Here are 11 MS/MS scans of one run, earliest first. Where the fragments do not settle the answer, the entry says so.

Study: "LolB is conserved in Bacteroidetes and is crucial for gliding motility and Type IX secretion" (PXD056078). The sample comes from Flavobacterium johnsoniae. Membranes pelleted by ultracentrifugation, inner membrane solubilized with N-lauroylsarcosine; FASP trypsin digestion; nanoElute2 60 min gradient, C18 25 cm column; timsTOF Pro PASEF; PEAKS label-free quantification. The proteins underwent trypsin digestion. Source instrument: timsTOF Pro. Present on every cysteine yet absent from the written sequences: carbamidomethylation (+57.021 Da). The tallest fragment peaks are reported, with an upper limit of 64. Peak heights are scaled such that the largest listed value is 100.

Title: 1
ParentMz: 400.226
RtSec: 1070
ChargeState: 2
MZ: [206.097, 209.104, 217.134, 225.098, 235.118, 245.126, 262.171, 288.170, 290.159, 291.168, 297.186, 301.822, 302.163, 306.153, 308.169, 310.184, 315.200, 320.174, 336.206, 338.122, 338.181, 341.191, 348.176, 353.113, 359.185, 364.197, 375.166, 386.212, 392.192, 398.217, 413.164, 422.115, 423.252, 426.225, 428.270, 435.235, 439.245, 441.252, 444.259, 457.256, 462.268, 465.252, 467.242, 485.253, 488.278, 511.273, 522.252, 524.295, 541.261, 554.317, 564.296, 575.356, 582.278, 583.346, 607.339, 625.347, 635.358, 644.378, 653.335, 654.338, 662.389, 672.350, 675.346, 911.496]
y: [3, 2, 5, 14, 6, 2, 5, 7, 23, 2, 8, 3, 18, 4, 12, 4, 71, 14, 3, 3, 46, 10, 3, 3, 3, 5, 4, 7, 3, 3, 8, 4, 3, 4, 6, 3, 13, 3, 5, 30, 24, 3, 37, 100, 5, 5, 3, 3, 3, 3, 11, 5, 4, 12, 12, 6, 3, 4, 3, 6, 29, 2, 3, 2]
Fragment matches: y3 +PAK 315.200; y4 +F 462.268; y5 +I 575.356; y6 +S 662.389; b2 +HS 225.098; b3 +I 338.181; b4 +F 485.253; b6 +PA 653.335; y4-H2O 444.259; y6-H2O 644.378; b3-H2O 320.174; b4-H2O 467.242; b5-H2O 564.296; a3 310.184; a4 457.256; a6 625.347; int FP-CO 217.134; int FP 245.126
Rank 1: HSIFPAK [0.99]
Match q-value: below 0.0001

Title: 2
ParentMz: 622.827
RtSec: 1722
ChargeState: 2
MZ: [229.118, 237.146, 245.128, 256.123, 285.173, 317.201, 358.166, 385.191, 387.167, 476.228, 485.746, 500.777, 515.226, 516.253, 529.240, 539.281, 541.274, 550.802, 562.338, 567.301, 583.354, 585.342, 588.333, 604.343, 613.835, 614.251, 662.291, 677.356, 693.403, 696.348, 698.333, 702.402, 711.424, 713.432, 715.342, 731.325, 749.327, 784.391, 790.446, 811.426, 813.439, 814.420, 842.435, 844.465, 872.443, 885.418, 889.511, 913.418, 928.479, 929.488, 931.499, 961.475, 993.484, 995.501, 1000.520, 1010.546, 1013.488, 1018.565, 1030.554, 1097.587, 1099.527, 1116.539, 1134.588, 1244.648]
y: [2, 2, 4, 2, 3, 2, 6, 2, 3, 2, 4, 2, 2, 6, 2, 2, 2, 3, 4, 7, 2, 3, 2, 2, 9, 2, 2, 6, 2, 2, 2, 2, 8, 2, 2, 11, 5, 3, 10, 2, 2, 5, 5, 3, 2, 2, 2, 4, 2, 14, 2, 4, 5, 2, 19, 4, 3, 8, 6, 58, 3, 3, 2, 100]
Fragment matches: y5 583.354; y6 +Q 711.424; y8 +SM 929.488; y9 +A 1000.520; y10 +P 1097.587; b2 +FP 245.128; b6 662.291; b7 +S 749.327; b9 +IV 961.475; y6-H2O 693.403; b4-H2O 385.191; b7-H2O 731.325; precursor 1244.648; int PASM 387.167; int PASMQ 515.226
Rank 1: FPASMQSIVHK [0.99]
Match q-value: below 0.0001

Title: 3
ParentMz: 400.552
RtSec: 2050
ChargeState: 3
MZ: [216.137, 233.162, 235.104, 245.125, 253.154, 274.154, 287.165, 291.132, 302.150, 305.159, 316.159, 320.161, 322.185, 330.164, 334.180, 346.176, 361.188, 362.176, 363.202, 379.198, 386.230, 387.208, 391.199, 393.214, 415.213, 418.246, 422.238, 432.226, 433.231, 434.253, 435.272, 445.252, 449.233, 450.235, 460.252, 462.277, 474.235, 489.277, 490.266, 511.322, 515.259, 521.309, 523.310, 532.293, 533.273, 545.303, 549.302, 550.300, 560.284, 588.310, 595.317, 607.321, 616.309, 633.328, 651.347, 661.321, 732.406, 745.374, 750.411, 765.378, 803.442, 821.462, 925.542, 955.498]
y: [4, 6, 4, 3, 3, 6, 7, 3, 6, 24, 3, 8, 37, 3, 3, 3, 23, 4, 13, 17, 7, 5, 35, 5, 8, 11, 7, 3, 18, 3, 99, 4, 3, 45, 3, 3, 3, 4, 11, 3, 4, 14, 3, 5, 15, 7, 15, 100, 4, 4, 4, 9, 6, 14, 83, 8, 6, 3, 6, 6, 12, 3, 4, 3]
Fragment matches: y2 +FR 322.185; y3 +L 435.272; y4 +D 550.300; y5 +T 651.347; y6 +V 750.411; y7 +A 821.462; b2 +SK 216.137; b3 +Y 379.198; b4 +A 450.235; b5 +V 549.302; b7 +TD 765.378; y2-NH3 305.159; y3-NH3 418.246; y4-H2O 532.293; y4-NH3 533.273; y6-H2O 732.406; y7-H2O 803.442; b3-H2O 361.188; b3-NH3 362.176; b4-H2O 432.226; b6-NH3 633.328; a4 422.238; a5 521.309; int TDL 330.164; int KYA 363.202
Rank 1: SKYAVTDLFR [0.99]
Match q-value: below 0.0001

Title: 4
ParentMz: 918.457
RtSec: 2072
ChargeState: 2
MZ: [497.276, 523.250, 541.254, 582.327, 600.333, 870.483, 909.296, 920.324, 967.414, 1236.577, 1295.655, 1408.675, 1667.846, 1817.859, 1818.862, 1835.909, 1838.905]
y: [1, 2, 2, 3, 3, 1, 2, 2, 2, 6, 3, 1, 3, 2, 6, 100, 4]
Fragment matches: y11 1236.577; y13 +TA 1408.675; b7 600.333; b7-H2O 582.327; precursor 1835.909
Rank 1: TAVGVTAPEFSQTDIDGK [0.60]

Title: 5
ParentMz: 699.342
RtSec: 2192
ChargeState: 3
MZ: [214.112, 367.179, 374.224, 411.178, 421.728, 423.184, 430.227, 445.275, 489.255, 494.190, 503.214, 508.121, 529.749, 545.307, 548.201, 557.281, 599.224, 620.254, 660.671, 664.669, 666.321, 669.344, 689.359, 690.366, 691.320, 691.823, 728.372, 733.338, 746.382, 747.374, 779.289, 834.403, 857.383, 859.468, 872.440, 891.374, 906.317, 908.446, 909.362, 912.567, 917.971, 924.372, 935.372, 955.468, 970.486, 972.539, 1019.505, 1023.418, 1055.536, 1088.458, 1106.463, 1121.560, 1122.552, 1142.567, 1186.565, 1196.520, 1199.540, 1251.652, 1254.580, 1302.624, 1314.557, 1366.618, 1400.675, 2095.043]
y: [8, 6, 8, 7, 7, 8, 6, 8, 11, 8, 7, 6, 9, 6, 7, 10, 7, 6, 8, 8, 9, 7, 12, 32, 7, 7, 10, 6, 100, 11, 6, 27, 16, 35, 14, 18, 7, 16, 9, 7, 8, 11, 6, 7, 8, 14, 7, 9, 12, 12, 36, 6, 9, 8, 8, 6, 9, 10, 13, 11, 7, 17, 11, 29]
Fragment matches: y5 545.307; y7 +SG 689.359; y8 +G 746.382; y9 +I 859.468; y9^2 430.227; y10 +L 972.539; b5 503.214; b8 +YEE 924.372; b9 +V 1023.418; y8-H2O 728.372; y9-NH3^2 421.728; b10-H2O 1106.463
Rank 1: TNTADYEEVTLIGSGGNINK [0.90]
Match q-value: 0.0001

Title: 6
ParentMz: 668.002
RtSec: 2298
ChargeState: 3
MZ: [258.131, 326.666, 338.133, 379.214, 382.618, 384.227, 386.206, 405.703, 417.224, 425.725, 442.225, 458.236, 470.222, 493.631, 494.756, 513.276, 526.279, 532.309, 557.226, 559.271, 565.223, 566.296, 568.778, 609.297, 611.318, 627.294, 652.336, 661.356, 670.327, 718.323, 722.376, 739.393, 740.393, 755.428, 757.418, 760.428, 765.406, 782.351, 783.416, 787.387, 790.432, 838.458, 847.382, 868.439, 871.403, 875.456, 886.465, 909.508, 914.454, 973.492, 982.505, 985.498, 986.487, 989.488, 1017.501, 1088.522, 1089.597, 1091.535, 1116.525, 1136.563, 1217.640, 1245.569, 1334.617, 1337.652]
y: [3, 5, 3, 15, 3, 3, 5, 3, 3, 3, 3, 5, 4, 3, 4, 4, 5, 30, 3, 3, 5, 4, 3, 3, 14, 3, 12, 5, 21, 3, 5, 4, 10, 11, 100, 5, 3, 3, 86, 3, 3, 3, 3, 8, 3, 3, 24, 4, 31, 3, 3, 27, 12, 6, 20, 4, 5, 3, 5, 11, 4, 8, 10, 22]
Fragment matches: y5 532.309; y7 +PQ 757.418; y7^2 379.214; y8 +E 886.465; y9 +M 1017.501; y10 +A 1088.522; b4 526.279; b6 +SG 670.327; b7 +L 783.416; b8 +M 914.454; b9 +A 985.498; b10 +M 1116.525; b11 +E 1245.569; y7-NH3 740.393; y8-H2O 868.439; b6-H2O^2 326.666; b7-H2O 765.406; int LQSG 386.206; int PQTGNI 611.318
Rank 1: HFLQSGLMAMEPQTGNIK [0.90]
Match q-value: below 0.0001

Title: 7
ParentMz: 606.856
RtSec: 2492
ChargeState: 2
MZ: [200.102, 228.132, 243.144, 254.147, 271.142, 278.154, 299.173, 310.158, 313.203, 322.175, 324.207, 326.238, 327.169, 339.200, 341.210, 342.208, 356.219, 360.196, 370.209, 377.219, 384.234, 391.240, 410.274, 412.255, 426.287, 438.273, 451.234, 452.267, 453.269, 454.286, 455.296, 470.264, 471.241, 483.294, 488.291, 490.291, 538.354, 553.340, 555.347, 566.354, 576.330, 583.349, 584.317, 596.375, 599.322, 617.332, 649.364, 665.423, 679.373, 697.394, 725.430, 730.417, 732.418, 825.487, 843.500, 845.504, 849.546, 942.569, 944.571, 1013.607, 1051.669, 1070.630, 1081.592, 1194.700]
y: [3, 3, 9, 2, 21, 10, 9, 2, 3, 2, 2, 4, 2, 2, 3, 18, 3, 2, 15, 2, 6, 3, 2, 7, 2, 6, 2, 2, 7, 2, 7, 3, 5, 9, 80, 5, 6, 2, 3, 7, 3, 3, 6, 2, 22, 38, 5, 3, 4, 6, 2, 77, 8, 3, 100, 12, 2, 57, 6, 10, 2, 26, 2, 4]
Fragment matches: y2 +MK 278.154; y3 +I 391.240; y4 +P 488.291; y5 +E 617.332; y6 +L 730.417; y7 +I 843.500; y8 +V 942.569; y9 +A 1013.607; y10 +G 1070.630; b3 +AAG 200.102; b4 +A 271.142; b5 +V 370.209; b6 +I 483.294; b7 +L 596.375; y5-H2O 599.322; y7-H2O 825.487; a4 243.144; a6 455.296; int AGAV 299.173; int ILE 356.219; int ILEP 453.269
Rank 1: AAGAVILEPIMK [0.99]
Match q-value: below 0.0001

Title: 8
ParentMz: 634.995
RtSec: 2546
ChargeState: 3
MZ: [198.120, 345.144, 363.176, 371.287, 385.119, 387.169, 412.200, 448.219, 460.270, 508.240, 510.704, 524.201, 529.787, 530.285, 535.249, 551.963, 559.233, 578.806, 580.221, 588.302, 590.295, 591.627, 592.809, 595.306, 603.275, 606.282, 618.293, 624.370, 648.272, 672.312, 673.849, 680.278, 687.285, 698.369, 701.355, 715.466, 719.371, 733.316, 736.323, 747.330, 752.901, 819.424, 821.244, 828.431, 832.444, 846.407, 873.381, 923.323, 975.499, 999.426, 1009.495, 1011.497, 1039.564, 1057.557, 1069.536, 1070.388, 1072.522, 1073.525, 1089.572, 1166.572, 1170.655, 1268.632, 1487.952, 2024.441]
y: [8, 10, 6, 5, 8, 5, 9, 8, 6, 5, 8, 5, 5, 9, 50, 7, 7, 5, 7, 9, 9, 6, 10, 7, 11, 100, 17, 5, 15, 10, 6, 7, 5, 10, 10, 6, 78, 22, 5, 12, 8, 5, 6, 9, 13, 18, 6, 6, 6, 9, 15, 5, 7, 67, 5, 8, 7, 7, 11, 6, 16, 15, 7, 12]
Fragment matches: y4 448.219; y5 +S 535.249; y6 +A 606.282; y7 +I 719.371; y8 +I 832.444; y11 +PGA 1057.557; y12 +I 1170.655; b8 733.316; b9 +I 846.407; y7-H2O 701.355; y11-H2O 1039.564; b13-H2O 1166.572
Rank 1: VVDSSGMGIPGAIIASSDAR [0.90]
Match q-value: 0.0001

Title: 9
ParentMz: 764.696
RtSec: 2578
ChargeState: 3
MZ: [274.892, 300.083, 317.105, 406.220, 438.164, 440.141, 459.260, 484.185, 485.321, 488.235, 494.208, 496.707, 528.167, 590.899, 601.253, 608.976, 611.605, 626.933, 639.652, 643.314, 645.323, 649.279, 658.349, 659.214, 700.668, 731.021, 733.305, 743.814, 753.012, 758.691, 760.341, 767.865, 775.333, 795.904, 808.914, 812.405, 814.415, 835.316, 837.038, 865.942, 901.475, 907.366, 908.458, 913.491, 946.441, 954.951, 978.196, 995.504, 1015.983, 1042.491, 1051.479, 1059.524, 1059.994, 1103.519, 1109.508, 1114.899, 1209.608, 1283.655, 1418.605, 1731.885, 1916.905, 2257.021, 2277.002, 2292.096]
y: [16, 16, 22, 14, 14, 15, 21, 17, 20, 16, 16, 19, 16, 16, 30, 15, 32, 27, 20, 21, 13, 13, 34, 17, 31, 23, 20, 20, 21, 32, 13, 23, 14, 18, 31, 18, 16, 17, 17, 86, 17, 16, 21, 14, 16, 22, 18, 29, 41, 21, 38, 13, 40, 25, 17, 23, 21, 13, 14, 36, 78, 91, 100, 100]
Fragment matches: y11 1283.655; y14^2 +VPH 808.914; y15^2 +N 865.942; y16^2 +A 901.475; y17 +D 1916.905; y18^2 +N 1015.983; y19^2 +S 1059.524; b8 775.333; b7-NH3 659.214; b10-NH3^2 496.707; precursor-H2O^3 758.691; precursor 2292.096
Rank 1: SSSNDANVPHFYGDLALNGWK [0.90]
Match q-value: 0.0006

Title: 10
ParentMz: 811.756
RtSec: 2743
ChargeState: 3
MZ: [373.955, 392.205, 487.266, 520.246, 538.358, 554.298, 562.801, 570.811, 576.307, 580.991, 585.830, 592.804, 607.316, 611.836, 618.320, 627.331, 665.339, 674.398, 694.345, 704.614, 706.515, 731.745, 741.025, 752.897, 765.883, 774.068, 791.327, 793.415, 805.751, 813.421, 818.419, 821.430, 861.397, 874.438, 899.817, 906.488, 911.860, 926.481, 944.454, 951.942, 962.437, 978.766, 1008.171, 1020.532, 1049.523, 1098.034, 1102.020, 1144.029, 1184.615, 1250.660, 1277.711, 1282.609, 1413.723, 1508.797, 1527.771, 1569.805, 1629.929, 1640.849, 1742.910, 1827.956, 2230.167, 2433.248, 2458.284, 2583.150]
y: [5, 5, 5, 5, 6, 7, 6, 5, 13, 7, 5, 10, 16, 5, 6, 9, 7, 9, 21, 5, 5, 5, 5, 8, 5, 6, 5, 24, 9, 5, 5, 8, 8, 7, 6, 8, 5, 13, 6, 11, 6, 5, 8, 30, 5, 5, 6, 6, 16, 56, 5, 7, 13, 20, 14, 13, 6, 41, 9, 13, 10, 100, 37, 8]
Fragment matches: y5 607.316; y6 +S 694.345; y7 +V 793.415; y8 +I 906.488; y9 +N 1020.532; b8 926.481; b10^2 +PQ 576.307; b11 +V 1250.660; b12 +Y 1413.723; b13 +N 1527.771; b14 +I 1640.849; precursor-H2O^3 805.751; precursor 2433.248
Rank 1: MPLKNVENPQVYNIVSSELMK [0.90]
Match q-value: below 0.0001

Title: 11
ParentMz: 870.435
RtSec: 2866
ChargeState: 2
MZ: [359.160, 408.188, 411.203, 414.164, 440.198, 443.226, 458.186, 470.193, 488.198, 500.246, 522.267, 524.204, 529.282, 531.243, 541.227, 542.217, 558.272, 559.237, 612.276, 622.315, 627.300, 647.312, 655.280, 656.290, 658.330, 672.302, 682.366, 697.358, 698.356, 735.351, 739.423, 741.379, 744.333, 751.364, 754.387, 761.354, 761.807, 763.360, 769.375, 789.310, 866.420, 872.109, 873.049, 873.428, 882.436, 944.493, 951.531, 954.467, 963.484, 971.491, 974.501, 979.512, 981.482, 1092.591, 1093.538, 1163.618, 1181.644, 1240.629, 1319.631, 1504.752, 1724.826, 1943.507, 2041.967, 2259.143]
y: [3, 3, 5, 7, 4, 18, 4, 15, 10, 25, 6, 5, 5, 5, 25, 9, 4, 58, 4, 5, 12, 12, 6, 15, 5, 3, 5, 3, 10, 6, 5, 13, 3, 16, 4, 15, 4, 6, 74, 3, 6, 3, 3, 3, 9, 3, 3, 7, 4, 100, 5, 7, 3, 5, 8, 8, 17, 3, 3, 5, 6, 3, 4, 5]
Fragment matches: y5 443.226; y6 +G 500.246; y7 +F 647.312; y8 +N 761.354; y10 +PL 971.491; y12 +PI 1181.644; b4 488.198; b5 +A 559.237; b6 +P 656.290; b7 +I 769.375; b8 +P 866.420; b9 +L 979.512; b10 +N 1093.538; b11 +F 1240.629; y8-NH3 744.333; y10-NH3 954.467; b4-H2O 470.193; b5-H2O 541.227; b5-NH3 542.217; b7-H2O 751.364; b15-H2O 1504.752; a5 531.243; a7 741.379
Rank 1: ETEQAPIPLNFGPAGQA [0.99]
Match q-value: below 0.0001